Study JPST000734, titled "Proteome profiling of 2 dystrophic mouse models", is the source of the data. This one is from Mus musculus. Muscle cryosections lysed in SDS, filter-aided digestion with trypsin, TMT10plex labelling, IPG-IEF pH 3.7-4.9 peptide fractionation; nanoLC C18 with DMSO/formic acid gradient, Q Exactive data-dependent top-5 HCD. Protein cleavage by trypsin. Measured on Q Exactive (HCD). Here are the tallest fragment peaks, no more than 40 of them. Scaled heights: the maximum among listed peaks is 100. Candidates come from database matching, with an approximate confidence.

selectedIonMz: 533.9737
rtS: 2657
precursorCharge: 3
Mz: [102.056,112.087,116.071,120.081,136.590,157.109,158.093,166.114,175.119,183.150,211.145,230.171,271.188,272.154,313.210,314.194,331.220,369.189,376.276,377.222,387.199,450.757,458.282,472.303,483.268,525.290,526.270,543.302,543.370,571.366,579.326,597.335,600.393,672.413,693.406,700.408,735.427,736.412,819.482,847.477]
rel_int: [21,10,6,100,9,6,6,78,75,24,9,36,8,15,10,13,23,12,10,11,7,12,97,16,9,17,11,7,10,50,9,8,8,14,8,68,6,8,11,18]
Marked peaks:
  102.056 imm(E)
  112.087 imm(R-NH3)
  120.081 imm(F)
  157.109 y1-H2O
  158.093 y1-NH3
  166.114 y2^2
  175.119 y1
  183.150 internal PL-CO
  211.145 internal PL
  230.171 tag ion
  272.154 y4^2
  313.210 y2-H2O
  314.194 y2-NH3
  331.220 y2
  369.189 internal PDR
  377.222 y6^2
  450.757 y7^2
  458.282 b1
  525.290 y4-H2O
  526.270 y4-NH3
  543.302 y4
  543.370 a2
  571.366 b2
  579.326 internal PLPDR
  672.413 a3
  700.408 b3
  735.427 y6-H2O
  736.412 y6-NH3
  819.482 a4
  847.477 b4
Candidates:
1. [TMT6plex]-K[Succinyl]IEFPLPDRR (good)
PTMs: a TMT 6/10/11-plex tag on the N-terminus and succinylation on K1 | Molecular formula: C70[13C]4H119N18[15N]O20 | Mass error: +0.6 ppm | Intensity explained: 90% | Backbone bonds with an ion: 7 of 9 | Protein: 26S proteasome regulatory subunit 6B (Psmc4, P54775) | Protein's organism: Mus musculus | Neutral mass: 1598.899 Da | Residues whose order the peaks leave open: P5-L6, P7-D8